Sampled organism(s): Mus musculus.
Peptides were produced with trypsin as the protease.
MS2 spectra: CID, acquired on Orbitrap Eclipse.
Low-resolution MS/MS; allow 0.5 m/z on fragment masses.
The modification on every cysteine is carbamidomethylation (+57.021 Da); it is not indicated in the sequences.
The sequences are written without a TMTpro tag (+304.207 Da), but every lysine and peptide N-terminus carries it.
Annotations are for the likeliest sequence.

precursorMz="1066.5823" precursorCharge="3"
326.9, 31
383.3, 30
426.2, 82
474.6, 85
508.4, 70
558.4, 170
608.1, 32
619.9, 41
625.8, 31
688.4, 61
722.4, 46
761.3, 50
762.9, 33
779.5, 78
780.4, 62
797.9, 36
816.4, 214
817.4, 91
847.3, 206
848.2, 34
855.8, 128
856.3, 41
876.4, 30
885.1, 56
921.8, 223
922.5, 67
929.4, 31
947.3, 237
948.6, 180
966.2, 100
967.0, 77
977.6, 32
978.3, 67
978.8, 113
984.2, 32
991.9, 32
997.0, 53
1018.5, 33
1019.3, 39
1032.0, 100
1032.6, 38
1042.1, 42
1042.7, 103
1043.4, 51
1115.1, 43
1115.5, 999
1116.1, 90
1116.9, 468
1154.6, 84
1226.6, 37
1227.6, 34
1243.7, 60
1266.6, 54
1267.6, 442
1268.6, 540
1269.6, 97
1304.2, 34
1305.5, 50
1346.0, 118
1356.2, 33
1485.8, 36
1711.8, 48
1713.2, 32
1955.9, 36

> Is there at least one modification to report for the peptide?
No, none.

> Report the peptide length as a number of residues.
The peptide has 23 residues.

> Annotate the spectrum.
508.4 → y2 +GK
722.4 → y4 +DV
426.2 → y5(2+) +Q
947.3 → y6 +P
474.6 → y6(2+)
1018.5 → y7 +A
1115.5 → y8 +P
558.4 → y8(2+)
1243.7 → y9 +Q
966.2 → y15(2+)
779.5 → b4
876.4 → b5 +P
1154.6 → b7 +DY
1267.6 → b8 +L
855.8 → b12(2+)
921.8 → b13(2+) +M
1042.1 → b15(2+) +LQ
1346.0 → b21(2+)
929.4 → y6-H2O
1226.6 → y9-NH3
1116.9 → b17-H2O(2+)
1227.6 → y9-NH3 iso1

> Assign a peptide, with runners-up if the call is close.
- LLTFPDYLPCSVMLQPAPQDVGK [almost certain]

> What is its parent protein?
S-arrestin (Sag, P20443), residues 120 to 142.